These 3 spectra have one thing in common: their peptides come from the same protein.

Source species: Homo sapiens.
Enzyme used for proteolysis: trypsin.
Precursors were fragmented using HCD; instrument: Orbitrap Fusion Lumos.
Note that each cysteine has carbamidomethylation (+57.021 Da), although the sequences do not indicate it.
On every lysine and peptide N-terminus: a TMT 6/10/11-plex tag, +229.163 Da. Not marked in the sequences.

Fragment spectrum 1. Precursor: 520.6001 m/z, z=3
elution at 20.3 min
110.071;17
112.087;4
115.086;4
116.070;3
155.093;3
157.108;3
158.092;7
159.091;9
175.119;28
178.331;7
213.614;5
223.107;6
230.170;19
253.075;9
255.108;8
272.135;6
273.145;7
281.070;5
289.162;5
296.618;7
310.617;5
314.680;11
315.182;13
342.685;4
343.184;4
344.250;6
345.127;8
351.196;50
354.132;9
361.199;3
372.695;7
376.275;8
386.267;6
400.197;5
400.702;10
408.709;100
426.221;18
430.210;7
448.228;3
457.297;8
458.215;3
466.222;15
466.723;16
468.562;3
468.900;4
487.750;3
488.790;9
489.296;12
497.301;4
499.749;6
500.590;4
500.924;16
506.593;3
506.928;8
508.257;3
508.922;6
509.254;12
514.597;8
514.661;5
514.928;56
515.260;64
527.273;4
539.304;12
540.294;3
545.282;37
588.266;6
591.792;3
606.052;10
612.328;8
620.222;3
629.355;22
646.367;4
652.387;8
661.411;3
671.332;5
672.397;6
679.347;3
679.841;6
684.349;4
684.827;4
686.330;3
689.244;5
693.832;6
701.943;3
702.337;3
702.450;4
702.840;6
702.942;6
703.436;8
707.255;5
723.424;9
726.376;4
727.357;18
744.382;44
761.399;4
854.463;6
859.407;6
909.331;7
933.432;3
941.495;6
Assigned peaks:
| m/z | ion |
|---|---|
| 175.119 | y1+ |
| 361.199 | y2+ |
| 448.228 | y3+ |
| 545.282 | y4+ |
| 273.145 | y4++ |
| 351.196 | y5++ |
| 408.709 | y6++ |
| 466.222 | y7++ |
| 386.267 | b1+ |
| 629.355 | b4+ |
| 315.182 | b4++ |
| 744.382 | b5+ |
| 372.695 | b5++ |
| 859.407 | b6+ |
| 430.210 | b6++ |
| 508.257 | b7++ |
| 157.108 | y1-H2O+ |
| 158.092 | y1-NH3+ |
| 343.184 | y2-H2O+ |
| 527.273 | y4-H2O+ |
| 684.349 | y5-NH3+ |
| 342.685 | y5-NH3++ |
| 400.197 | y6-NH3++ |
| 497.301 | b3-NH3+ |
| 612.328 | b4-NH3+ |
| 726.376 | b5-H2O+ |
| 727.357 | b5-NH3+ |
| 499.749 | b7-NH3++ |
| 591.792 | b9-NH3++ |
| 684.827 | b10-NH3++ |
| 514.597 | prec-H2O+++ |
| 514.928 | prec-NH3+++ |
| 272.135 | internal DR |
| 112.087 | Imm-R-NH3 |
| 159.091 | Imm-W |
| 230.170 | whole tag |
| 466.723 | y7++ 13C |
| 515.260 | prec-NH3+++ 13C |
Call: RGADDDRPSWR, probability 99%

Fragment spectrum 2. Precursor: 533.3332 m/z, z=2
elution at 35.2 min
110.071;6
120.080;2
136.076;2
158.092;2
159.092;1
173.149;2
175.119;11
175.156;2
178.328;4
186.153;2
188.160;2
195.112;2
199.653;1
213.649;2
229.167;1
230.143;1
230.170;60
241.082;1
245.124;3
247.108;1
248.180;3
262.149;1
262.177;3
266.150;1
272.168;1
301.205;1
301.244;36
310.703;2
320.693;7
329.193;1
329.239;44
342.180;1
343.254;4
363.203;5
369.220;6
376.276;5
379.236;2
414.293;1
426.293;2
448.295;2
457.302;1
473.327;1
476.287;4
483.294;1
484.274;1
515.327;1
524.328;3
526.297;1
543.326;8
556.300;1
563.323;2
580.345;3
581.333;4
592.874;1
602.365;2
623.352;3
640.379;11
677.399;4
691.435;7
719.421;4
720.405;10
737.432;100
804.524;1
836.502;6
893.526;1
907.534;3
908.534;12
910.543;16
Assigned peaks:
| m/z | ion |
|---|---|
| 175.119 | y1+ |
| 262.149 | y2+ |
| 543.326 | y5+ |
| 272.168 | y5++ |
| 640.379 | y6+ |
| 320.693 | y6++ |
| 737.432 | y7+ |
| 369.220 | y7++ |
| 329.239 | b1+ |
| 426.293 | b2+ |
| 691.435 | b5+ |
| 804.524 | b6+ |
| 158.092 | y1-NH3+ |
| 245.124 | y2-NH3+ |
| 526.297 | y5-NH3+ |
| 623.352 | y6-NH3+ |
| 719.421 | y7-H2O+ |
| 720.405 | y7-NH3+ |
| 301.244 | a1+ |
| 524.328 | prec-H2O++ |
| 195.112 | internal PP |
| 266.150 | internal PPA |
| 363.203 | internal PPPA |
| 379.236 | internal PPAL |
| 476.287 | internal PPPAL |
| 563.323 | internal PPPALS |
| 230.170 | whole tag |
Call: VPPPALSR, probability 99%

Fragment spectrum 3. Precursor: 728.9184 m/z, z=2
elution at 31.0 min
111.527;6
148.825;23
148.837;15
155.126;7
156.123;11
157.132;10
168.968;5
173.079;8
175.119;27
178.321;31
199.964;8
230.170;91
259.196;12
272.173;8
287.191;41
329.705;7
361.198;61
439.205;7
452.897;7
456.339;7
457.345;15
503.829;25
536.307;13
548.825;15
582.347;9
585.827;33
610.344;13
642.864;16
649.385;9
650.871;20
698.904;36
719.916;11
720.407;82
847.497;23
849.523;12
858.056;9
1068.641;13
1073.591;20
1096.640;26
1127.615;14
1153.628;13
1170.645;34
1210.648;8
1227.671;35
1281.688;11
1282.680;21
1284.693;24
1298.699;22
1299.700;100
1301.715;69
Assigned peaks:
| m/z | ion |
|---|---|
| 175.119 | y1+ |
| 361.198 | y2+ |
| 847.497 | y4+ |
| 1073.591 | y6+ |
| 1170.645 | y7+ |
| 585.827 | y7++ |
| 287.191 | b1+ |
| 610.344 | b4+ |
| 1096.640 | b6+ |
| 548.825 | b6++ |
| 1153.628 | y7-NH3+ |
| 259.196 | a1+ |
| 582.347 | a4+ |
| 1068.641 | a6+ |
| 719.916 | prec-H2O++ |
| 720.407 | prec-NH3++ |
| 230.170 | whole tag |
Call: GPPEKEWR, probability 95%

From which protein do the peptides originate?
Eukaryotic translation initiation factor 3 subunit A (EIF3A, Q14152).

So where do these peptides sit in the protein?
GPPEKEWR (912-919), RGADDDRPSWR (980-990), VPPPALSR (1330-1337).

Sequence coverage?
27/1382 residues (2%).